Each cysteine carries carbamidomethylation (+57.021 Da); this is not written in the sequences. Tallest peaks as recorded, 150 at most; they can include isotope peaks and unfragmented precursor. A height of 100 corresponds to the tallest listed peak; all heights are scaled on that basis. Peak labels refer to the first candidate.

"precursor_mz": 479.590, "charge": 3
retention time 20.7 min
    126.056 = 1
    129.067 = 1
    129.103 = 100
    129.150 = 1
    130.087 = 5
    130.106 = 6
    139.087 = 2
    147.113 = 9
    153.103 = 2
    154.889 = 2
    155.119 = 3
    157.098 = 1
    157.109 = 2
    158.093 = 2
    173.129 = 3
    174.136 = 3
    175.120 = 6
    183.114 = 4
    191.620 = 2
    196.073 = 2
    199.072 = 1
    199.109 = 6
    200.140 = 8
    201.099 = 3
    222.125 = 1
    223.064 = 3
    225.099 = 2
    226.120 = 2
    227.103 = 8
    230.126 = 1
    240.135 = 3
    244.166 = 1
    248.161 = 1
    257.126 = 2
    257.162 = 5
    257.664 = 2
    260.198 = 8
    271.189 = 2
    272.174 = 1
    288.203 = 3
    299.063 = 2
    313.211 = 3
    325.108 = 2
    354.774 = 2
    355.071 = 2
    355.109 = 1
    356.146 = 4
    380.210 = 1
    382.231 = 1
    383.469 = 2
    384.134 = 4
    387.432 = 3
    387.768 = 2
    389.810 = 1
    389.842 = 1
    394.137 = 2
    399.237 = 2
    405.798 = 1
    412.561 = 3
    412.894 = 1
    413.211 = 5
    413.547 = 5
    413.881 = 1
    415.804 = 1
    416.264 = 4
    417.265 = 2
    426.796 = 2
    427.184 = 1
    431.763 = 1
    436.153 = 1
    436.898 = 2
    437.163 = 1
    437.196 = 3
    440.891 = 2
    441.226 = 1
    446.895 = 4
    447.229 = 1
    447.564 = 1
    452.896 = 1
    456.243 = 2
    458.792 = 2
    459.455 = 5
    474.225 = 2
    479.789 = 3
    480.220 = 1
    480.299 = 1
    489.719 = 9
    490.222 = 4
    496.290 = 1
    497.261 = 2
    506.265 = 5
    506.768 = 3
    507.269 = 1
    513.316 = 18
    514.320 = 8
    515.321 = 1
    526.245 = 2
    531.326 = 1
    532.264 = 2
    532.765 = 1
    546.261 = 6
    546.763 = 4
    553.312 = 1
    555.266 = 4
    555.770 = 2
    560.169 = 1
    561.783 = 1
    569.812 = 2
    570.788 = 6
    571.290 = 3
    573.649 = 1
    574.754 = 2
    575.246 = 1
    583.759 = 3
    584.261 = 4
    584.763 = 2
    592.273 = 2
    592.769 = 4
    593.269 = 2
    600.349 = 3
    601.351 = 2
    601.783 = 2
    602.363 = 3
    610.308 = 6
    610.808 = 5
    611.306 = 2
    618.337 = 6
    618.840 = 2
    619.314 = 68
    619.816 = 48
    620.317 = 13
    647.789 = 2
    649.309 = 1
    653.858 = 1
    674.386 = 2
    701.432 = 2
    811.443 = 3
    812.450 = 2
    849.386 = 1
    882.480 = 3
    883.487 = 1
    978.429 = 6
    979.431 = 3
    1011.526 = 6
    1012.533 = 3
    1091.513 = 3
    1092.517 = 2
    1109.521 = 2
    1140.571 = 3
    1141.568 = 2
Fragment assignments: [(147.113, "y1 +K"), (260.198, "y2 +L"), (674.386, "y5 +REE"), (811.443, "y6 +H"), (882.480, "y7 +A"), (1011.526, "y8 +E"), (506.265, "y8^2+"), (1140.571, "y9 +E"), (570.788, "y9^2+"), (619.314, "y10^2+ +P"), (413.211, "y10^3+"), (200.140, "b2 +AK"), (129.103, "y1-H2O"), (130.087, "y1-NH3"), (497.261, "y8-H2O^2+"), (561.783, "y9-H2O^2+"), (610.308, "y10-H2O^2+"), (183.114, "b2-NH3"), (356.146, "internal PEE"), (427.184, "internal PEEA"), (130.106, "y1-H2O isotope"), (413.547, "y10^3+ isotope"), (413.881, "y10^3+ 2nd isotope"), (506.768, "y8^2+ isotope"), (507.269, "y8^2+ 2nd isotope"), (571.290, "y9^2+ isotope"), (610.808, "y10-H2O^2+ isotope"), (611.306, "y10-H2O^2+ 2nd isotope"), (619.816, "y10^2+ isotope"), (620.317, "y10^2+ 2nd isotope"), (812.450, "y6 isotope"), (883.487, "y7 isotope"), (1012.533, "y8 isotope"), (1141.568, "y9 isotope")]
Rank 1: AKPEEAHREELK 99%
Molecular formula: C61H101N19O21
Monoisotopic mass: 1435.7419 Da
Cleavages seen: 8 of 11
Protein's organism: Homo sapiens
Observed mass: 1435.748 Da
Residues whose order the peaks leave open: A1-K2, R8-E10

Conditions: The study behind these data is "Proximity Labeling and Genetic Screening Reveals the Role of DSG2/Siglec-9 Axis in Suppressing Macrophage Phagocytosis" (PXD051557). Taxon: Homo sapiens. Sample details: strain: A375 melanoma cell line; material: cells; extract: streptavidin enrichment of biotinylated proteins. Digestion protease: trypsin. Precursors were fragmented using HCD; instrument: Q Exactive.